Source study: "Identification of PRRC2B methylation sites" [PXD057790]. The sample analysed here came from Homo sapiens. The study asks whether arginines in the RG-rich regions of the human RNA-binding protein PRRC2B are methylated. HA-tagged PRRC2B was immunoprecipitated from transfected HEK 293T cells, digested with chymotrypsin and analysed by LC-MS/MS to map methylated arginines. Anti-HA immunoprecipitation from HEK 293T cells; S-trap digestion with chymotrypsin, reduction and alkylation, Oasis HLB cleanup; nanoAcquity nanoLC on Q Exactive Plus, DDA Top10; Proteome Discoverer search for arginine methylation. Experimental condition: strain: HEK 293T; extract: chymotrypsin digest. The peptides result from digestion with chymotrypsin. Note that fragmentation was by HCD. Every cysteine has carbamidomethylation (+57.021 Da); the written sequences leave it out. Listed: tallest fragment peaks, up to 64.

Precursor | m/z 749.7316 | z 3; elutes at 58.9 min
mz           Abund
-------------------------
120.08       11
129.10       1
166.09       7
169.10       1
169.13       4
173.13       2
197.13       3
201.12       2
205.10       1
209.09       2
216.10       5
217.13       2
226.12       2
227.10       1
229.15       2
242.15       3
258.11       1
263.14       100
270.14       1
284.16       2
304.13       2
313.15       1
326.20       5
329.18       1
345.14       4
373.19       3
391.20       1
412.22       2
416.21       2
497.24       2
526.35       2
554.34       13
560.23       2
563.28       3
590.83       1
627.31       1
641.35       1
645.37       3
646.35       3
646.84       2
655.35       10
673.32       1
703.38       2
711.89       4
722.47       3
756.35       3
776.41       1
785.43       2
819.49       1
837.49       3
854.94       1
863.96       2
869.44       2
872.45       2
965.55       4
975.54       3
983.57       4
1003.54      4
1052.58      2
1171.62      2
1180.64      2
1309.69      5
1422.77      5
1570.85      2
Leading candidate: GLRGGLPVSQSQEIFSSLQPF - 99%
Elemental formula: C101H159N27O31
Precursor error: +1.5 ppm
Cleavages seen: 13 of 20
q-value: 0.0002
Organism: Homo sapiens
Matched peaks:
166.09  y1
263.14  y2
391.20  y3
554.34  b6
326.20  b7++
837.49  b9
965.55  b10
1052.58  b11
1180.64  b12
590.83  b12++
1309.69  b13
655.35  b13++
1422.77  b14
711.89  b14++
785.43  b15++
872.45  b17++
373.19  y3-H2O
819.49  b9-H2O
646.84  b13-NH3++
703.38  b14-NH3++
776.41  b15-H2O++
169.13  internal-PV-CO
173.13  internal-SL-CO
197.13  internal-PV
201.12  internal-SL
216.10  internal-SQ
226.12  internal-QP
242.15  internal-LQ
258.11  internal-QE
284.16  internal-PVS
329.18  internal-SLQ
345.14  internal-SQE
412.22  internal-PVSQ
416.21  internal-SSLQ
627.31  internal-PVSQSQ
120.08  immonium F